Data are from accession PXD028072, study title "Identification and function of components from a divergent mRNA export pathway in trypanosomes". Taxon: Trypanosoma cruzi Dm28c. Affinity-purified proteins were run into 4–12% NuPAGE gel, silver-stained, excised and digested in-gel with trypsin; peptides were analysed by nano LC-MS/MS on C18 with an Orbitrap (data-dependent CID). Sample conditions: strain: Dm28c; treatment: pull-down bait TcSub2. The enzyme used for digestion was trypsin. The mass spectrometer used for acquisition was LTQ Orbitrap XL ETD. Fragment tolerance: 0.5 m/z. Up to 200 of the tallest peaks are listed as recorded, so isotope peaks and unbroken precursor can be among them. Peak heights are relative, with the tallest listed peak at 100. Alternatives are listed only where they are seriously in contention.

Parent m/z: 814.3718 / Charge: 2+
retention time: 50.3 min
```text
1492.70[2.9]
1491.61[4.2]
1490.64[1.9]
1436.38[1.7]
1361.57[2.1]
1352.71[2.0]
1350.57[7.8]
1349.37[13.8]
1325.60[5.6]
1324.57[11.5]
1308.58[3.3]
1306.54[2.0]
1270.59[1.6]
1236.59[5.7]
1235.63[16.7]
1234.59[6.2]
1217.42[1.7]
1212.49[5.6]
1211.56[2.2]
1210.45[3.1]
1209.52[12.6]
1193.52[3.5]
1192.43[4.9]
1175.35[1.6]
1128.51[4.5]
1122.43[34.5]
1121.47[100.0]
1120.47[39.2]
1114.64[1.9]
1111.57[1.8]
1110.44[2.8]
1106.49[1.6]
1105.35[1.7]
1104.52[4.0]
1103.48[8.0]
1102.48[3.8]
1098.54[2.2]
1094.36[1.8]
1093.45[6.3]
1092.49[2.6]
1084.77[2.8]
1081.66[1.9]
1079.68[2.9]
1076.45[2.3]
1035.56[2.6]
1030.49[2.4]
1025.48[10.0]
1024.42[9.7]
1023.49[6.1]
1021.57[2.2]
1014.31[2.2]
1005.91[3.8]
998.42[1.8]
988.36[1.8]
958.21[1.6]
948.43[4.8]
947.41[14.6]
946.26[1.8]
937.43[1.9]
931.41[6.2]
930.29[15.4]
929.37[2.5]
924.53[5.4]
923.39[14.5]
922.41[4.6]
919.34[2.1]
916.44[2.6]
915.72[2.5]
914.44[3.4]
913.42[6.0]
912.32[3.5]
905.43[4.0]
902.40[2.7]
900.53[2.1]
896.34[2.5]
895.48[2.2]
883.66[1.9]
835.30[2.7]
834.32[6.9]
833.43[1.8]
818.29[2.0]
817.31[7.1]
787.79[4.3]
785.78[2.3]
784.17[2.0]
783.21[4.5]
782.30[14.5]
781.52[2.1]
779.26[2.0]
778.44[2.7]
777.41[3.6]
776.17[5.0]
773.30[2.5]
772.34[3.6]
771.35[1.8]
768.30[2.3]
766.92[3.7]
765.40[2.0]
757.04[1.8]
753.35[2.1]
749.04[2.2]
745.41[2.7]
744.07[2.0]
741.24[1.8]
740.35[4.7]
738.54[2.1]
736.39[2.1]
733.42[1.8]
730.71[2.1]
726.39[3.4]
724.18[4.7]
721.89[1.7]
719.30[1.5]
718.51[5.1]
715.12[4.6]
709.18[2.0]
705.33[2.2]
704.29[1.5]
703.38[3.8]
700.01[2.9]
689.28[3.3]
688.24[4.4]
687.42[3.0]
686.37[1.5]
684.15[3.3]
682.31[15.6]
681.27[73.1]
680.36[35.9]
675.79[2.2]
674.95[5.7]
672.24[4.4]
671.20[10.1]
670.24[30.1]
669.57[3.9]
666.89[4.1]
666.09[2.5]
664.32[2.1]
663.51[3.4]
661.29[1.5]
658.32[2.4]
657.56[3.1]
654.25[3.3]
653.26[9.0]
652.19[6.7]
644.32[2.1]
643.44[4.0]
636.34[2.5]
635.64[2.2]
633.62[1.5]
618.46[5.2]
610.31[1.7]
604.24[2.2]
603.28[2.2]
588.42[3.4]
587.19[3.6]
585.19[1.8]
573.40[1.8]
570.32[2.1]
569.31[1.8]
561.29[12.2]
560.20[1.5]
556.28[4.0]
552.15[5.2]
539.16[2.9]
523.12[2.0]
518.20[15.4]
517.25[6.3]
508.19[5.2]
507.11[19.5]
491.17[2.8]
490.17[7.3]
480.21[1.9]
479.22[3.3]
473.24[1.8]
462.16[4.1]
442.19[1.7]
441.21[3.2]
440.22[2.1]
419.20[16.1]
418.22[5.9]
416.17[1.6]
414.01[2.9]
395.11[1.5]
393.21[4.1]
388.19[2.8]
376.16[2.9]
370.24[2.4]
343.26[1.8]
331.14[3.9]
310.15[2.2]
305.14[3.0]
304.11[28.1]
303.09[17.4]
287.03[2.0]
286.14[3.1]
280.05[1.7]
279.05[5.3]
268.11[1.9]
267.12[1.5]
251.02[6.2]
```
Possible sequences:
1) FMNNPTEIYVDQ(deam)R (prob. 40%)
2) FMNN(deam)PTEIYVDQR (prob. 5%)
Localization is not certain.
Measured neutral mass: 1626.729 Da
What each peak is for the first candidate:
a2 251.02
b2 279.05
y2-H2O 286.14
y2 304.11
b3-NH3 376.16
y3 419.20
a4 479.22
b4-NH3 490.17
b4-NH3 M+1 491.17
b4 507.11
b4 M+1 508.19
y4 518.20
y9++ 561.29
b5-NH3 587.19
b5 604.24
y5 681.27
y5 M+1 682.31
b6-NH3 688.24
b6 705.33
b7-NH3 817.31
b7-NH3 M+1 818.29
b7 834.32
b7 M+1 835.30
y7-H2O 905.43
y7 923.39
y7 M+1 924.53
b8-H2O 929.37
b8-NH3 930.29
b8-NH3 M+1 931.41
b8 947.41
b8 M+1 948.43
y8 1024.42
b9-H2O 1092.49
b9-NH3 1093.45
b9-NH3 M+1 1094.36
y9-H2O 1103.48
b9 1110.44
b9 M+1 1111.57
y9 1121.47
y9 M+1 1122.43
b10-NH3 1192.43
b10-NH3 M+1 1193.52
b10 1209.52
b10 M+1 1210.45
y10 1235.63
y10 M+1 1236.59
b11-H2O 1306.54
b11 1324.57
b11 M+1 1325.60